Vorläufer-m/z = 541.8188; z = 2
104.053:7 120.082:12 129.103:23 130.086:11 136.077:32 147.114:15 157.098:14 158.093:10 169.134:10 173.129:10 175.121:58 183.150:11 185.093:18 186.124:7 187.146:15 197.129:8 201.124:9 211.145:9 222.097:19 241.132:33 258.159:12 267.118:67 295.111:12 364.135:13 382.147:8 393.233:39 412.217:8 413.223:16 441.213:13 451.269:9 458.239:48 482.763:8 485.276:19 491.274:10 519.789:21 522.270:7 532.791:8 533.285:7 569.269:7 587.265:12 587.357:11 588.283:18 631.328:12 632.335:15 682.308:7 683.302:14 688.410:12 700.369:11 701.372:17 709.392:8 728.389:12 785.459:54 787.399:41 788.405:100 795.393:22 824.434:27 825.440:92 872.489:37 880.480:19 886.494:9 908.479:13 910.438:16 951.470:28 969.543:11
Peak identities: 147.114: y_1, 587.357: y_6, 688.410: y_7, 785.459: y_8, 393.233: y_8++, 872.489: y_9, 969.543: y_10, 485.276: y_10++, 211.145: b_2, 709.392: b_8, 129.103: y_1-H2O, 130.086: y_1-NH3, 183.150: a_2
Shortlist: {"IPSPTGGVINK": "confident"}
PTMs: none; Formula: C48H83N13O15; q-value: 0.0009; Precursor neutral mass: 1081.623 Da; Peptide ends: one end was not made by the enzyme; Order not fixed by the main ion series: G6-V8, I9-N10

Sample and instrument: Protease: trypsin. Peptides were fragmented with HCD and the spectra were recorded on Orbitrap Fusion Lumos.